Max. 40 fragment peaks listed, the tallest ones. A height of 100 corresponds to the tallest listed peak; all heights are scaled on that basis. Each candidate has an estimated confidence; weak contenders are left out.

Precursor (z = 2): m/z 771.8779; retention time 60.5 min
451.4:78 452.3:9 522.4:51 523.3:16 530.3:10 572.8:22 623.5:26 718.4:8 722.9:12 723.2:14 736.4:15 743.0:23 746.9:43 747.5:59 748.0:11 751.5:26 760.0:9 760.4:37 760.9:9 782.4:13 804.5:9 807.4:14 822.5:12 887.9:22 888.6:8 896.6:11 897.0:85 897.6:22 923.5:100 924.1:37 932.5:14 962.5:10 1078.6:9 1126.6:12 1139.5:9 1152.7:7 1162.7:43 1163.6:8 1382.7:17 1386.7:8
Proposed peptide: (+304.21)-VC(+57.02)GDFQDIER, very likely, 90%
Formula: C59[13C]7H104N16[15N]2O22S; Calculated mass: 1541.7469 Da; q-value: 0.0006; Protein match: E3 ubiquitin-protein ligase DTX3L (DTX3L, Q8TDB6); Neutral mass: 1541.741 Da; Stretches of unproven order: C2-D4, F5-D7, I8-R10
Peak identities:
807.4 y6
1139.5 y9
736.4 b4
1126.6 b7
962.5 y8-NH3
718.4 b4-H2O

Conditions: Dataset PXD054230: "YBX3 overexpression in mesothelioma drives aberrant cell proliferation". Taxonomy: Homo sapiens. The study examines changes in RNA-binding proteins in malignant pleural mesothelioma using orthogonal organic phase separation (OOPS). Interfaces (RNA-bound proteins) and inputs (total proteome) of three patient-derived mesothelioma cell lines and healthy primary control cells grown under standard conditions were TMT-multiplexed and analysed, with each deposited result covering all cell lines. Sample details: material: cultured cells; mixed conditions: mesothelioma patient-derived cell lines 7T, 8T, 13T and healthy primary control cells. Enzyme used for proteolysis: trypsin. MS/MS on Orbitrap Fusion Lumos, fragmentation by CID. Fragment tolerance: 0.5 m/z.